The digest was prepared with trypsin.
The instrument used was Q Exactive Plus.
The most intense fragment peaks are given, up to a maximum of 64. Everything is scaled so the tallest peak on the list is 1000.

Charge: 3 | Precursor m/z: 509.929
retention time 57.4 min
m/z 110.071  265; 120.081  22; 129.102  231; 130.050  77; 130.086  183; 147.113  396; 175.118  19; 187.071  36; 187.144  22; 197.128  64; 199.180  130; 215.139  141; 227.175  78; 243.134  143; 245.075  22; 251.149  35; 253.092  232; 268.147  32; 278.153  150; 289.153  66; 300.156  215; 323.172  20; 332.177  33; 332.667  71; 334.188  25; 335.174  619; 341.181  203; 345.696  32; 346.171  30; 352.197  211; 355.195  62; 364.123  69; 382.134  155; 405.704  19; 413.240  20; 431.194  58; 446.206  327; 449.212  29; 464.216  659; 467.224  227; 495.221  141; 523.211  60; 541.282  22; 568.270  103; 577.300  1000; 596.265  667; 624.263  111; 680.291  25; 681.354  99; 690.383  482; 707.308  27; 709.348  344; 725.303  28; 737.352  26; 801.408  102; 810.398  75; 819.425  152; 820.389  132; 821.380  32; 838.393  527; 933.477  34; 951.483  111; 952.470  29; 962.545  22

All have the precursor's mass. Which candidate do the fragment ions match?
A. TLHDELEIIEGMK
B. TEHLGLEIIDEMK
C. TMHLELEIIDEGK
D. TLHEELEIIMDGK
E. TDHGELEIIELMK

Candidate A.

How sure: confident, 99%
Assigned peaks:
mz,ion
110.071,H immonium
129.102,y1-H2O
130.086,y1-NH3
147.113,y1
187.071,internal-EG
187.144,a2
197.128,b2-H2O
199.180,internal-II-CO
215.139,b2
227.175,internal-II
243.134,internal-EL
245.075,internal-DE
251.149,internal-LH
253.092,internal-HD
278.153,y2
289.153,y5²⁺
300.156,internal-IEG
334.188,b3-H2O
335.174,y3
345.696,y6²⁺
346.171,b6-H2O²⁺
352.197,b3
364.123,internal-HDE-H2O
382.134,internal-HDE
413.240,internal-IIEG
431.194,internal-IEGM
446.206,y4-H2O
449.212,b4-H2O
464.216,y4
467.224,b4
495.221,internal-LHDE
568.270,a5
577.300,y5
596.265,b5
681.354,a6
690.383,y6
709.348,b6
801.408,y7-H2O
810.398,a7
819.425,y7
820.389,b7-H2O
838.393,b7
951.483,b8